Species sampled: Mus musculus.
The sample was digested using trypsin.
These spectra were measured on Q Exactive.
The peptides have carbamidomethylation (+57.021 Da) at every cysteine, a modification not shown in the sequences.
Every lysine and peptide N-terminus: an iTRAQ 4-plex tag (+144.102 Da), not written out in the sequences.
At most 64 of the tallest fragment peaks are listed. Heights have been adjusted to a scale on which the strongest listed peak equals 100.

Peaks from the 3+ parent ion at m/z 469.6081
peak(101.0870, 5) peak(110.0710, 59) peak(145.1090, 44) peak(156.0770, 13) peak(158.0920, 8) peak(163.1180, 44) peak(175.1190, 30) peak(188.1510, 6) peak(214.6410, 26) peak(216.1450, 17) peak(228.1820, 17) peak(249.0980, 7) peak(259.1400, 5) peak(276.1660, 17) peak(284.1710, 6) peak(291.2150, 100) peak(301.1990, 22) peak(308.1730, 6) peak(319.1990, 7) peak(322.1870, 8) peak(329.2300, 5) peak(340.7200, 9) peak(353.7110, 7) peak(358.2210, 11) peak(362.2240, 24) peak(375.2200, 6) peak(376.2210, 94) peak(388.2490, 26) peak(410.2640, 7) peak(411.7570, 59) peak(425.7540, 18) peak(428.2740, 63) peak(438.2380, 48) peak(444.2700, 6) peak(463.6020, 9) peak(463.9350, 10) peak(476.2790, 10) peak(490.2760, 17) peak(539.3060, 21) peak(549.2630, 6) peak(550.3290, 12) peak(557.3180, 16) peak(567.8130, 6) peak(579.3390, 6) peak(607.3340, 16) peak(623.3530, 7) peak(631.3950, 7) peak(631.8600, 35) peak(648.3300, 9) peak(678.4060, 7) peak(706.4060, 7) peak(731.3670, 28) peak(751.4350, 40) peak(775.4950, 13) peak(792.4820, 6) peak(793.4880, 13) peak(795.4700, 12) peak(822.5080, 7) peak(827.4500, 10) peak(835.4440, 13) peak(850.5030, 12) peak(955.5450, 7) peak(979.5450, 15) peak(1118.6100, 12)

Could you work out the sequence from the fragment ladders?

Precursor at m/z 469.6081 and 3+, hence neutral mass 1405.802 Da.

With water plus a proton (19.018) as the starting point, the y ladder from the C-terminus reads:
y1 291.2150: +272.1972 = K(+144.10)
y2 428.2740: +137.0590 = H
y3 557.3180: +129.0440 = E
y 827.4500: +270.1320 = a gap that fits N + R (order open)
Taking the last y ion from MH+ leaves 579.36 = a gap that fits K(+144.10) + Y, after taking off the terminal +144.10 (order open)

b series, N-terminal residue first, counted from a proton (1.007):
b1 308.1730: +307.1657 = Y with the terminal +144.10
b 751.4350: +443.2620 = a stretch of undetermined residues
b 850.5030: +99.0680 = V
b 979.5450: +129.0420 = E
Final b -> MH+ less water: 409.25 = a gap that fits H + K(+144.10) (order open)

Given the precursor mass, the b ion at 308.1730 and the y ion at 827.4500 break bonds that are 272.19 apart: K(+144.10)
Given the precursor mass, the b ion at 751.4350 and the y ion at 827.4500 break bonds that are 171.07 apart: a gap that fits G + N (order open)

These steps get as far as YK[171.07]VEHK, leaving the gaps open.

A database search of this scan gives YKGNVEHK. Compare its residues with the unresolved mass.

171.07 Da is GN, whose residues add up to 171.064.
Peptide mass: 1405.804 Da (calculated).

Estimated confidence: high, 99%
Labelled peaks: 110.0710 [immonium H]; 145.1090 [whole tag]; 214.6410 [y2(2+)]; 291.2150 [y1]; 308.1730 [b1]; 319.1990 [b3(2+)]; 376.2210 [b4(2+)]; 410.2640 [y2-H2O]; 425.7540 [b5(2+)]; 428.2740 [y2]; 444.2700 [int. KGN]; 463.6020 [parent-H2O(3+)]; 463.9350 [parent-NH3(3+)]; 490.2760 [b6(2+)]; 539.3060 [y3-H2O]; 550.3290 [y7(2+)]; 557.3180 [y3]; 751.4350 [b4]; 822.5080 [a5]; 827.4500 [y6]; 850.5030 [b5]; 979.5450 [b6]